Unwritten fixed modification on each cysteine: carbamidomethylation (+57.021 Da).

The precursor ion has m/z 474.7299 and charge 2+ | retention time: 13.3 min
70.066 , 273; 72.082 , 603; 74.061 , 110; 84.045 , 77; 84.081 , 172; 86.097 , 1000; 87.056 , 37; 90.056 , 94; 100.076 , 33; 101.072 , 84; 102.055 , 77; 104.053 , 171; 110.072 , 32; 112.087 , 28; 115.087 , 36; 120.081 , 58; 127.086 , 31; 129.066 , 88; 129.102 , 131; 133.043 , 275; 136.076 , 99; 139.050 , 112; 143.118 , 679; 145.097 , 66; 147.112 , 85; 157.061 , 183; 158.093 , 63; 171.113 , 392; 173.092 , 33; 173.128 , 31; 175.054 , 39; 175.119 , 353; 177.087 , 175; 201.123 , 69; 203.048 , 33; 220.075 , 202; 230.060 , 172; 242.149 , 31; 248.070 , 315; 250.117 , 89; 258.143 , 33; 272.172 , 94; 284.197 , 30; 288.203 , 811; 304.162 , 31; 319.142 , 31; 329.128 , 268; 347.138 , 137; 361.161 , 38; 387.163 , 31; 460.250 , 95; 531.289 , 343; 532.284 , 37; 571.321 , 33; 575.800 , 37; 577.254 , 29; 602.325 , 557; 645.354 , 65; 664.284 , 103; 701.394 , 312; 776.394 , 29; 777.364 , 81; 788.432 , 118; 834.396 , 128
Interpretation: CSVAAGDLR
Conf.: near certain
Close rivals: none close
PTMs: only the fixed ones; Elemental formula: C37H65N13O14S; Mass error: -4.4 ppm; Cleavages seen: 7 of 8; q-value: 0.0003; Source protein: Lipoprotein (MXAN_3992, Q1D5A1); Protein positions: 383-391; Order not shown by the fragments: G6-D7
Interpreted peaks:
70.066 , 273 = n/a; 72.082 , 603 = imm. V; 74.061 , 110 = n/a; 84.045 , 77 = n/a; 84.081 , 172 = n/a; 86.097 , 1000 = imm. L/I; 87.056 , 37 = n/a; 90.056 , 94 = n/a; 100.076 , 33 = n/a; 101.072 , 84 = int. AG-CO; 102.055 , 77 = n/a; 104.053 , 171 = n/a; 110.072 , 32 = n/a; 112.087 , 28 = imm. R-NH3; 115.087 , 36 = n/a; 120.081 , 58 = n/a; 127.086 , 31 = n/a; 129.066 , 88 = int. AG; 129.102 , 131 = n/a; 133.043 , 275 = a1; 136.076 , 99 = n/a; 139.050 , 112 = n/a; 143.118 , 679 = int. VA-CO; 145.097 , 66 = n/a; 147.112 , 85 = n/a; 157.061 , 183 = n/a; 158.093 , 63 = y1-NH3; 171.113 , 392 = int. VA; 173.092 , 33 = n/a; 173.128 , 31 = n/a; 175.054 , 39 = n/a; 175.119 , 353 = y1; 177.087 , 175 = n/a; 201.123 , 69 = n/a; 203.048 , 33 = n/a; 220.075 , 202 = a2; 230.060 , 172 = b2-H2O; 242.149 , 31 = int. VAA; 248.070 , 315 = b2; 250.117 , 89 = n/a; 258.143 , 33 = int. SVA; 272.172 , 94 = n/a; 284.197 , 30 = n/a; 288.203 , 811 = y2; 304.162 , 31 = n/a; 319.142 , 31 = a3; 329.128 , 268 = b3-H2O; 347.138 , 137 = b3; 361.161 , 38 = n/a; 387.163 , 31 = n/a; 460.250 , 95 = y4; 531.289 , 343 = y5; 532.284 , 37 = n/a; 571.321 , 33 = n/a; 575.800 , 37 = n/a; 577.254 , 29 = n/a; 602.325 , 557 = y6; 645.354 , 65 = n/a; 664.284 , 103 = n/a; 701.394 , 312 = y7; 776.394 , 29 = n/a; 777.364 , 81 = n/a; 788.432 , 118 = y8; 834.396 , 128 = n/a

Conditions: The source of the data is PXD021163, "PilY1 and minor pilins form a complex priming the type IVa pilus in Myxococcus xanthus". In terms of species, the sample is from Myxococcus xanthus DK 1622. Conditions of this sample: strain: DK1622 derivative. Digest: trypsin. Measured on Q Exactive.